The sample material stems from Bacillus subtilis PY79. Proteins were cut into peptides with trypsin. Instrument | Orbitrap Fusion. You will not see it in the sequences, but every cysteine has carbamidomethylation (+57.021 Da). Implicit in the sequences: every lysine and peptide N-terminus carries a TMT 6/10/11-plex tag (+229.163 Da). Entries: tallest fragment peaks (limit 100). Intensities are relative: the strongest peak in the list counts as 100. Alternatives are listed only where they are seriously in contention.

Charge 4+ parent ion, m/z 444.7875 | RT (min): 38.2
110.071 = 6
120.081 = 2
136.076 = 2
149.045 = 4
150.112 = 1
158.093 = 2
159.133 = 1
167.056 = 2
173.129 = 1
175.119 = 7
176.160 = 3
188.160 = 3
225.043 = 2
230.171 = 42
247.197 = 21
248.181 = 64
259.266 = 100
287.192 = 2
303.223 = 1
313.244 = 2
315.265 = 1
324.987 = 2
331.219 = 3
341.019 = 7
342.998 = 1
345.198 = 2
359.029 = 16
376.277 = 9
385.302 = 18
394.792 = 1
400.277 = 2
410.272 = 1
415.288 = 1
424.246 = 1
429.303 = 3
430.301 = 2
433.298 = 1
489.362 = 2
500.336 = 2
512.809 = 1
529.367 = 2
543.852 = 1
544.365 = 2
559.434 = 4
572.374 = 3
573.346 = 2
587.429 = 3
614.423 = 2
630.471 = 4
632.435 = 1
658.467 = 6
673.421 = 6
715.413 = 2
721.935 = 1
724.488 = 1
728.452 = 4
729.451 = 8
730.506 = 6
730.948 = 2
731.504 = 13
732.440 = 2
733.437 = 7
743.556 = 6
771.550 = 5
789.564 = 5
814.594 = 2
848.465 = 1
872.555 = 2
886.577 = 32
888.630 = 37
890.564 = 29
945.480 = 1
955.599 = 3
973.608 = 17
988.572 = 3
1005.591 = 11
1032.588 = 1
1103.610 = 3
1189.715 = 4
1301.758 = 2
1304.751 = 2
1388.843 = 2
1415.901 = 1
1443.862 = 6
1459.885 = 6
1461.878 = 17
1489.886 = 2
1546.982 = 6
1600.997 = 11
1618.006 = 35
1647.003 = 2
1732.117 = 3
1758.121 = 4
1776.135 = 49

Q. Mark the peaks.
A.
m/z 158.093: y1-NH3
m/z 175.119: y1
m/z 230.171: tag ion
m/z 543.852: b6++
m/z 559.434: a1
m/z 572.374: y3-NH3
m/z 587.429: b1
m/z 630.471: a2
m/z 658.467: b2
m/z 673.421: y4-NH3
m/z 743.556: a3
m/z 771.550: b3
m/z 872.555: y6-H2O
m/z 886.577: b4
m/z 890.564: y6
m/z 955.599: b5-H2O
m/z 973.608: b5
m/z 988.572: y7-NH3
m/z 1005.591: y7
m/z 1189.715: y9
m/z 1776.135: prec

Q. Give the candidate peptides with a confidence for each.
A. KALN[+0.9840]SLTGKR, probability 99%